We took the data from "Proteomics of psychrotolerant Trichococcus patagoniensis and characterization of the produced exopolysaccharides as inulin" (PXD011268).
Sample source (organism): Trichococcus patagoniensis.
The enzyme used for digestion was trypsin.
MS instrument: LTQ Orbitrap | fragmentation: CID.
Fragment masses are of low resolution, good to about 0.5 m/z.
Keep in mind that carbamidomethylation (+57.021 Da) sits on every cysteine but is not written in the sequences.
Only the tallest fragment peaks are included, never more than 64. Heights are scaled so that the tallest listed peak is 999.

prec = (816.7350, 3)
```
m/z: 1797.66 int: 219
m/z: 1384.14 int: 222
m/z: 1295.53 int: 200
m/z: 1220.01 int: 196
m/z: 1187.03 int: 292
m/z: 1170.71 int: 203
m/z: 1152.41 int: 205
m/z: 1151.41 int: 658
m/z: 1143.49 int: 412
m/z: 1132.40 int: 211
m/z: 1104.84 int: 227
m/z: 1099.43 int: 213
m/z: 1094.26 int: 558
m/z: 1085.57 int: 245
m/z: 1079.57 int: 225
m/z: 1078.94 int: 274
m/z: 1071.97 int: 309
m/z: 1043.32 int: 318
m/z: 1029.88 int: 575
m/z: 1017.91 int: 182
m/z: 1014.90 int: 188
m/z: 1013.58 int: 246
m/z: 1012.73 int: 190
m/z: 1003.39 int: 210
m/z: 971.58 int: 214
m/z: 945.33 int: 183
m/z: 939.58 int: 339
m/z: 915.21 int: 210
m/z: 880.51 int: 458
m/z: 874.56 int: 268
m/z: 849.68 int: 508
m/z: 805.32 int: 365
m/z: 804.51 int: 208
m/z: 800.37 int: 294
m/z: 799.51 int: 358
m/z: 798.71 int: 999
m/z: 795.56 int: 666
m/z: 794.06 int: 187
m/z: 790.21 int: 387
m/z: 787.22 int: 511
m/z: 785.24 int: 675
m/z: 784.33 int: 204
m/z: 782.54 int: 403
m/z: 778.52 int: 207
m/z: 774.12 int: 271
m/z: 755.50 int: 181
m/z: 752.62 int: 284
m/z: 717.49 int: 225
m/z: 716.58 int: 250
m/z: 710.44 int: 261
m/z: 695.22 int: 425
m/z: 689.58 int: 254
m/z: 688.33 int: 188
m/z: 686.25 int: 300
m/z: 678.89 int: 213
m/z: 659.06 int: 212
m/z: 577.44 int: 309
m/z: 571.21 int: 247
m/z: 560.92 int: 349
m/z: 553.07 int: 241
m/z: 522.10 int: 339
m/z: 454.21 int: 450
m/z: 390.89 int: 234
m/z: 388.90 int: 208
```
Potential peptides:
1) AGYVPGKDVVLAM[+15.9949]DAASSEFYNK - secure
Precursor error: +6.2 ppm | Intensity explained: 24% | Bonds covered: 11 of 22 | Stretches of unproven order: A1-G2, P5-L11, M13-A15, S18-E19, F20-Y21
Peak identities:
y4: 571.21
b15²⁺: 752.62
y21³⁺: 774.12
y6: 787.22
y7: 874.56
b19²⁺: 939.58
y8: 945.33
y19²⁺: 1029.88
y20²⁺: 1078.94
b21-H2O²⁺: 1085.57
b21²⁺: 1094.26
b11: 1099.43
b22²⁺: 1151.41
b12: 1170.71